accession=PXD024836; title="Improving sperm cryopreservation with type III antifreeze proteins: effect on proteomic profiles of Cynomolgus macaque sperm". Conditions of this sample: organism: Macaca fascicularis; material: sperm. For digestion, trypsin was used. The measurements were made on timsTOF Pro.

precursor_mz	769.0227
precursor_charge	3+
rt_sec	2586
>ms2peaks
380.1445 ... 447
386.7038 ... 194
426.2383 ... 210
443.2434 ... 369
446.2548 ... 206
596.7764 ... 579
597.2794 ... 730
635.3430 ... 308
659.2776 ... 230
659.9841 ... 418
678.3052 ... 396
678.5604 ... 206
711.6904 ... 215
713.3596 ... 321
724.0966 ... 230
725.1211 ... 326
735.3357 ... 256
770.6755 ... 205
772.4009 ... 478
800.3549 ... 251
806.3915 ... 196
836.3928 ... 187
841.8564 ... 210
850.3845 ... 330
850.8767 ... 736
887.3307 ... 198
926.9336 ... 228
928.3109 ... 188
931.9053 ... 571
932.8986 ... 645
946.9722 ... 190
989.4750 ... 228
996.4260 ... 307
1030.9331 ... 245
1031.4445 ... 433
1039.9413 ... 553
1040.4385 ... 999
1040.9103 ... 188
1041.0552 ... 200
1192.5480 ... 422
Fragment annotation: 635.34 -> y5; 772.40 -> y6 +H; 386.70 -> y6++; 1192.55 -> y9 +PC[Carbamidomethyl]Y; 596.78 -> y9++; 678.31 -> y10++ +Y; 735.34 -> y11++ +N; 850.38 -> y13++ +TE; 931.91 -> y14++ +Y; 996.43 -> y15++ +E; 1039.94 -> y16++ +S; 443.24 -> b4; 836.39 -> b7 +YTE; 841.86 -> y13-NH3++; 1030.93 -> y16-H2O++; 1031.44 -> y16-NH3++; 380.14 -> int SEY; 597.28 -> y9++ 13C; 1040.44 -> y16++ 13C
Proposed sequence: LLSEYTENYPC[Carbamidomethyl]YHSYLPR
Reliability: secure
Matched intensity: 58% | Cleavages seen: 9 of 17 | Precursor neutral mass: 2304.046 Da | Peptide ends: one end was not made by the enzyme | Order not shown by the fragments: T6-E7, P10-Y12, S14-R18